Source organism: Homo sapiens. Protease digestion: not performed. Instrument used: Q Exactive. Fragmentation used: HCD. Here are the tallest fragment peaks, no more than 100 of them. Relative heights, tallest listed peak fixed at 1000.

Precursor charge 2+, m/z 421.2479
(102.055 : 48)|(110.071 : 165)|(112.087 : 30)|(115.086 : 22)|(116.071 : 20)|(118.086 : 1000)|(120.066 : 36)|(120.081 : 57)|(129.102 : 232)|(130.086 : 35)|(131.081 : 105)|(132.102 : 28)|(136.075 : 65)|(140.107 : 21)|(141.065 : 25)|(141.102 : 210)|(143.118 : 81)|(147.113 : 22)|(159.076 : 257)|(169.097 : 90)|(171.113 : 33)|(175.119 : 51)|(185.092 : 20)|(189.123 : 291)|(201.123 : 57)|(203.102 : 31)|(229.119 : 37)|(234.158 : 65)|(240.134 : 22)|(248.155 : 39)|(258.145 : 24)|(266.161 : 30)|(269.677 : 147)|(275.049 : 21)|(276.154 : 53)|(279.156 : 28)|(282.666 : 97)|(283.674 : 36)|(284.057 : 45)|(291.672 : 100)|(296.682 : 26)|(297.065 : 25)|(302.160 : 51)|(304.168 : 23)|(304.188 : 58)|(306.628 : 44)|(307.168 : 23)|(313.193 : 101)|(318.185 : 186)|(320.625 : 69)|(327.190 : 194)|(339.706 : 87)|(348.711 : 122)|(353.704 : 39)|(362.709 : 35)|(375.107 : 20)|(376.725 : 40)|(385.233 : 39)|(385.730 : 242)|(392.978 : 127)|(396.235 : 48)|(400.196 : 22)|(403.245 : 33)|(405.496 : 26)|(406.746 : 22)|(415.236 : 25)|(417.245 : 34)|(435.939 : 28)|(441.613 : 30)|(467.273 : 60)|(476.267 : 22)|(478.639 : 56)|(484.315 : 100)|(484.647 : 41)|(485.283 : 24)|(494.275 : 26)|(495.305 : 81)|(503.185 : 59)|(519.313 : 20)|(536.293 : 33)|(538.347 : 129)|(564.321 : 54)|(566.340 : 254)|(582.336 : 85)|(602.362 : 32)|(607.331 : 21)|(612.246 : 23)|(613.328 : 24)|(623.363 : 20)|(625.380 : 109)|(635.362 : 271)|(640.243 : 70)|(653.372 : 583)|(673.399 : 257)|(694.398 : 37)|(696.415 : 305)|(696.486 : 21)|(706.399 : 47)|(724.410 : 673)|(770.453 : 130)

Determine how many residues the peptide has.
9 residues long.

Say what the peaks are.
Imm-R-NH3 (112.09); y1+ (118.09); int(SA-CO) (131.08); int(SA-H2O) (141.07); a2+ (141.10); int(SA) (159.08); b2+ (169.10); y2-H2O+ (171.11); y2+ (189.12); b3+ (240.13); y3-H2O+ (258.15); y3+ (276.15); b6++ (283.67); b7-H2O++ (318.19); b7++ (327.19); b8-H2O++ (353.70); b8++ (362.71); y8-H2O++ (376.73); y8++ (385.73); b4+ (396.24); b5+ (467.27); int(PARAV) (495.31); a6+ (538.35); b6+ (566.34); int(PARAVS) (582.34); y6+ (602.36); a7+ (625.38); b7-H2O+ (635.36); b7+ (653.37); y7+ (673.40); a8+ (696.42); b8-H2O+ (706.40); b8+ (724.41); y8+ (770.45)

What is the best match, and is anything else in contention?
- APARAVSAV (confident, 99%)

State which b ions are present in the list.
b2, b3, b4, b5, b6, b7 and b8.

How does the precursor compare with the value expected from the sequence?
A theoretical m/z of 421.2482 puts the error at -0.6 ppm.

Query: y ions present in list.
y1, y2, y3, y6, y7 and y8.